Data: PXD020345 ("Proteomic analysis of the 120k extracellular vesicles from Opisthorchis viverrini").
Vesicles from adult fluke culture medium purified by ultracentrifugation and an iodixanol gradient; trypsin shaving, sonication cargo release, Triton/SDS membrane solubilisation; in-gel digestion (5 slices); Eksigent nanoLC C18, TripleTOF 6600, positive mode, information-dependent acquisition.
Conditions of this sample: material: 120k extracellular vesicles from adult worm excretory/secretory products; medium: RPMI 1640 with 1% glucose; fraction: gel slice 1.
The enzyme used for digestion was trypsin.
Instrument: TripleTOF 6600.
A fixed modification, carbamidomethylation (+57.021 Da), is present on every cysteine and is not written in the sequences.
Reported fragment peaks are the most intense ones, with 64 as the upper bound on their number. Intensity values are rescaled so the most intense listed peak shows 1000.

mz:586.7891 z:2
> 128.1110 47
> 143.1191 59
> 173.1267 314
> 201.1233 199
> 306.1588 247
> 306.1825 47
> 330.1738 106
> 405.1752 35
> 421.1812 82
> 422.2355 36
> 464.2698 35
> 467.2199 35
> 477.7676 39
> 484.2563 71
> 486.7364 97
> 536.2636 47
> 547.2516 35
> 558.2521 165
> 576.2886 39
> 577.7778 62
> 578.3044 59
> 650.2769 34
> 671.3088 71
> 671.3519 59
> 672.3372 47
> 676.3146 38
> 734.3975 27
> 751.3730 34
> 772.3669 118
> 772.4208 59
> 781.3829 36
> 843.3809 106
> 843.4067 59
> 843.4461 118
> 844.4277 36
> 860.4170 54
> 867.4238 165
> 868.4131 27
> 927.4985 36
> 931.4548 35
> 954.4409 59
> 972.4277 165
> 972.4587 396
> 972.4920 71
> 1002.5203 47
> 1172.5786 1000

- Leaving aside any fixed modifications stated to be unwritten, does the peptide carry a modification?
  No.

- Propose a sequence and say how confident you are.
  TVEATIHDMR, 99%

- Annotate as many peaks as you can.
  a2 at 173.1267, b2 at 201.1233, y2 at 306.1588, y3 at 421.1812, y8^2 at 486.7364, y9^2 at 536.2636, y4 at 558.2521, precursor-H2O^2 at 577.7778, b7-H2O at 734.3975, y6 at 772.3669, y7 at 843.4067, b8 at 867.4238, y8-H2O at 954.4409, y8 at 972.4587, precursor at 1172.5786

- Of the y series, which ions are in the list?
  y2, y3, y4, y6, y7, y8 and y9.

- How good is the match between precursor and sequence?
  Taking 586.7901 as the calculated m/z, the error equals -1.6 ppm.